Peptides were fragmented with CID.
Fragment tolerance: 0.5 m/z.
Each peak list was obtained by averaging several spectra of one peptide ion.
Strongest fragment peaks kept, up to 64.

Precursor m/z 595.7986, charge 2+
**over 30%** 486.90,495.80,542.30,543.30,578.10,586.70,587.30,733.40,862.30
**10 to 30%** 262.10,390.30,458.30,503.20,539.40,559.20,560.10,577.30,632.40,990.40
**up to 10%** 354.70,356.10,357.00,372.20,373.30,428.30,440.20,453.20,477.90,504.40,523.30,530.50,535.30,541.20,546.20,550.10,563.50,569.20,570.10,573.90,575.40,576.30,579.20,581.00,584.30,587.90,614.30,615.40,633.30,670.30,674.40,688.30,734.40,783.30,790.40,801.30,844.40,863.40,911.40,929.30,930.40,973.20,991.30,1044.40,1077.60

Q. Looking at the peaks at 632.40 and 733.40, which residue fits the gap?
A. The two peaks differ by 101.00; this matches threonine (T), residue mass 101.05.

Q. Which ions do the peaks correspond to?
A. y2 at 262.10 | y3-H2O at 372.20 | y3 at 390.30 | b4-H2O at 440.20 | b4 at 458.30 | y8++ at 495.80 | y4 at 503.20 | y4 isotope at 504.40 | y9++ at 539.40 | b5-H2O at 541.20 | b5 at 559.20 | prec-H2O++ at 586.70 | y5-H2O at 614.30 | y5 at 632.40 | y5 isotope at 633.30 | b6-H2O at 670.30 | b6 at 688.30 | y6 at 733.40 | y6 isotope at 734.40 | b7-H2O at 783.30 | b7 at 801.30 | y7-H2O at 844.40 | y7 at 862.30 | y7 isotope at 863.40 | b8-H2O at 911.40 | b8 at 929.30 | b8 isotope at 930.40 | y8 at 990.40 | y8 isotope at 991.30 | b9 at 1044.40

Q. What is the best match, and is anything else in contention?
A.
* LSQETEIQDK 0.99

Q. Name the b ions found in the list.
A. b4, b5, b6, b7, b8 and b9.